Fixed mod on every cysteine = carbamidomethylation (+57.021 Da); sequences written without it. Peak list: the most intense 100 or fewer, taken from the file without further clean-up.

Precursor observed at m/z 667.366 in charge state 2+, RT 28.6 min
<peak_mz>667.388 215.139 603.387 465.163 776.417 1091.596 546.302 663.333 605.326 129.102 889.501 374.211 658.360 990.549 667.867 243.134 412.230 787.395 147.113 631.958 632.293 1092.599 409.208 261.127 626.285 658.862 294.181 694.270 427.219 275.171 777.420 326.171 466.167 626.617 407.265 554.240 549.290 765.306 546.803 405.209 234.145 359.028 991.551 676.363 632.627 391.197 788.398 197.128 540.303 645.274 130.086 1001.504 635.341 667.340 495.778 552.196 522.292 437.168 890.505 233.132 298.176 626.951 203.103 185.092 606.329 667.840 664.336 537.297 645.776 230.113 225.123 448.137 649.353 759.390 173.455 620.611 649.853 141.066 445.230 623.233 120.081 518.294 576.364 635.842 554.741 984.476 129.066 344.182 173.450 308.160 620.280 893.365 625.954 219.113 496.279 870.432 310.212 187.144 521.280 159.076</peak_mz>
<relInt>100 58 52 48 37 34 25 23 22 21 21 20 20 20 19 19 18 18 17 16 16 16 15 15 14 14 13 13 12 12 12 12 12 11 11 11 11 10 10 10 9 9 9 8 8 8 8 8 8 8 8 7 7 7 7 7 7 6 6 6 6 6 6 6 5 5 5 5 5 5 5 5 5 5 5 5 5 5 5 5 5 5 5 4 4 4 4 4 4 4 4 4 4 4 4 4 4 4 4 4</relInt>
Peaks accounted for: 147.113 is y1 +K | 275.171 is y3 +GA | 412.230 is y4 +H | 549.290 is y5 +H | 663.333 is y6 +N | 776.417 is y7 +L | 889.501 is y8 +L | 990.549 is y9 +T | 495.778 is y9^2+ | 1091.596 is y10 +T | 546.302 is y10^2+ | 243.134 is b2 +EI | 344.182 is b3 +T | 445.230 is b4 +T | 129.102 is y1-H2O | 130.086 is y1-NH3 | 759.390 is y7-NH3 | 537.297 is y10-H2O^2+ | 225.123 is b2-H2O | 326.171 is b3-H2O | 427.219 is b4-H2O | 540.303 is b5-H2O | 521.280 is b9-H2O^2+ | 215.139 is a2 | 658.360 is p-H2O^2+ | 129.066 is internal-GA | 185.092 is internal-TT-H2O | 203.103 is internal-TT | 496.279 is y9^2+ iso1 | 546.803 is y10^2+ iso1 | 658.862 is p-H2O^2+ iso1 | 664.336 is y6 iso1 | 777.420 is y7 iso1 | 890.505 is y8 iso1 | 991.551 is y9 iso1 | 1092.599 is y10 iso1
Peptide matches:
1. EITTLLNHHGAK 0.99
Mods: none | Elemental formula: C58H96N18O18 | Cleavages seen: 9 of 11 | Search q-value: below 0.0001 | From protein: Acetylglutamate kinase (argB, A0AA86ANW1) | Protein positions: 107-118 | Neutral mass: 1332.717 Da

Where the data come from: The study covers Sulfurospirillum multivorans and Sulfurospirillum cavolei NBRC 109482. The proteins were cleaved with trypsin. The instrument in this experiment was Orbitrap Fusion; ions were fragmented by HCD.